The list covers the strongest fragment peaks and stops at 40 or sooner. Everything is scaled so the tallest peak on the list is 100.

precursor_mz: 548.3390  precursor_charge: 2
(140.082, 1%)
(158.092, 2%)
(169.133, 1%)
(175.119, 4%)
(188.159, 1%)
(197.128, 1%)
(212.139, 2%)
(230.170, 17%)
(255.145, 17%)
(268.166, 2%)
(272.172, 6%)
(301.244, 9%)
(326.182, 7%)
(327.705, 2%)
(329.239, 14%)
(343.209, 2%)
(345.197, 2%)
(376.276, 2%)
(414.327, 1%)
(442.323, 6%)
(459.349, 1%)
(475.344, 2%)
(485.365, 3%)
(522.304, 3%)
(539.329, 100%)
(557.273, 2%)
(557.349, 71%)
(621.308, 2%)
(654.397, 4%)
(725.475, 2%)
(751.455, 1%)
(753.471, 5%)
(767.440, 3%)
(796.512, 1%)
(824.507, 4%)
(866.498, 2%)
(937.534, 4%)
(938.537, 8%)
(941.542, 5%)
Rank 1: (tmt)-VIDPVAPR
How sure: 0.99
Mods: a TMT 6/10/11-plex tag on the N-terminus
Elemental formula: C47[13C]4H87N12[15N]O13
Bond coverage: 7 of 7
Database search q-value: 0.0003
Neutral mass: 1094.663 Da
Order taken from the database: none
Fragment matches:
(140.082, 1%) none
(158.092, 2%) y1-NH3
(169.133, 1%) int PV-CO
(175.119, 4%) y1
(188.159, 1%) none
(197.128, 1%) int PV
(212.139, 2%) none
(230.170, 17%) cleaved tag
(255.145, 17%) y2-NH3
(268.166, 2%) int PVA
(272.172, 6%) y2
(301.244, 9%) a1
(326.182, 7%) y3-NH3
(327.705, 2%) none
(329.239, 14%) b1
(343.209, 2%) y3
(345.197, 2%) none
(376.276, 2%) none
(414.327, 1%) a2
(442.323, 6%) b2
(459.349, 1%) none
(475.344, 2%) none
(485.365, 3%) none
(522.304, 3%) y5-NH3
(539.329, 100%) y5
(557.273, 2%) none
(557.349, 71%) b3
(621.308, 2%) none
(654.397, 4%) b4
(725.475, 2%) a5
(751.455, 1%) none
(753.471, 5%) b5
(767.440, 3%) y7
(796.512, 1%) a6
(824.507, 4%) b6
(866.498, 2%) none
(937.534, 4%) none
(938.537, 8%) none
(941.542, 5%) none

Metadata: Species in the dataset: Homo sapiens and Mus musculus. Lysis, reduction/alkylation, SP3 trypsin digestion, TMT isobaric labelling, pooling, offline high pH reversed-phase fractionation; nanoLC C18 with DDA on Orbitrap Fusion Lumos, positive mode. Experimental condition: method: TMT isobaric labelling, high pH reversed-phase fractionation, nanoLC-MS/MS DDA; fraction: fraction 10. Digestion was done with trypsin. Frag. method: HCD.